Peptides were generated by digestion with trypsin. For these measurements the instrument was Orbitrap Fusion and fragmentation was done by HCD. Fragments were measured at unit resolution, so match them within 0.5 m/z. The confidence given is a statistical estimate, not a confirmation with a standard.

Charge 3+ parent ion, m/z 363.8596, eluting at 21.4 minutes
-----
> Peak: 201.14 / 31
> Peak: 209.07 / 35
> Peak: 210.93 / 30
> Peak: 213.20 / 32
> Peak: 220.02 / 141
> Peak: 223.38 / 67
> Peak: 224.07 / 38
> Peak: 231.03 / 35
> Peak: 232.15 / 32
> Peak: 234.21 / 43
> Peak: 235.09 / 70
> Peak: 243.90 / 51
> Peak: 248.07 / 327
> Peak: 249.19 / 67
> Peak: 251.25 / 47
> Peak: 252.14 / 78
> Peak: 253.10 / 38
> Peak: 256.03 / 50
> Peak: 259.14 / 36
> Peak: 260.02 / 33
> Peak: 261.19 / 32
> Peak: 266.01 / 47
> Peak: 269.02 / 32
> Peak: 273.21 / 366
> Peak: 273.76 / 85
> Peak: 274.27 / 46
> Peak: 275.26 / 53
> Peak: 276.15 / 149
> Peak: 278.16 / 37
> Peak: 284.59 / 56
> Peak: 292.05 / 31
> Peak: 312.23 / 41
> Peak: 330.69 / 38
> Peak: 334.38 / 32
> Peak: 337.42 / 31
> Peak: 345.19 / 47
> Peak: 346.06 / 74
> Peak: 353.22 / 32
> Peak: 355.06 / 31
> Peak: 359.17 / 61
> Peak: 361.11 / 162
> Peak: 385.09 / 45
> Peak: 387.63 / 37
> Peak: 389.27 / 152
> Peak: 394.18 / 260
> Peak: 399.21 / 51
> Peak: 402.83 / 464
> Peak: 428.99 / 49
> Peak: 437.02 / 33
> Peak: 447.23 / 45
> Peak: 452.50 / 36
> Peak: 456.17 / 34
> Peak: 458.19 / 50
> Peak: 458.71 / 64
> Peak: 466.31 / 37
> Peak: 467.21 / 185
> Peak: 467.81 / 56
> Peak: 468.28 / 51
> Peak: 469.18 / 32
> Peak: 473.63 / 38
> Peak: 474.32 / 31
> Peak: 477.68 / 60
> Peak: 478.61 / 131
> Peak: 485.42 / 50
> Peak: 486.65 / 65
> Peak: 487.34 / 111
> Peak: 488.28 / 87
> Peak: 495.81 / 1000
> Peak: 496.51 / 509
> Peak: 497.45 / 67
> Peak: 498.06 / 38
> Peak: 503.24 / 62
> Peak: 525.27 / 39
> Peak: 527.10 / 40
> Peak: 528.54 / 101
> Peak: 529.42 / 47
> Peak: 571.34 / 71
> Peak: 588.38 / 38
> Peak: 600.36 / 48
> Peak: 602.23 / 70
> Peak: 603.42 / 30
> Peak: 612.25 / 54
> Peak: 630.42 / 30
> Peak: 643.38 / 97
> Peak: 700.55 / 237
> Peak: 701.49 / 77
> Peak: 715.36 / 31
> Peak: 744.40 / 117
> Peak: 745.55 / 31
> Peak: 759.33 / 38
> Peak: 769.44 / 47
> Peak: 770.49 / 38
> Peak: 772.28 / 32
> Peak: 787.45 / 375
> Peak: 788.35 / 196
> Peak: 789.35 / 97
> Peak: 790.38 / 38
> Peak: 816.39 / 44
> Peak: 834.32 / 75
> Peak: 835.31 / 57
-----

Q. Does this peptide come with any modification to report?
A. No modification to report.

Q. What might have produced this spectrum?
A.
1) VGESGDRLTR [99%]

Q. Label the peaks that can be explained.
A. 273.21 b6++, 276.15 y2, 389.27 y3, 402.83 y7++, 467.21 y8++, 495.81 y9++, 643.38 y5-NH3

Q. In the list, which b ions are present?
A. b6.

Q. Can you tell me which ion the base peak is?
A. m/z: 495.81 | Ion: y9++ | Description: the last 9 residues (GESGDRLTR), charge 2+

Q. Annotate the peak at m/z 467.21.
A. m/z: 467.21 | Ion: y8++ | Description: the last 8 residues (ESGDRLTR), charge 2+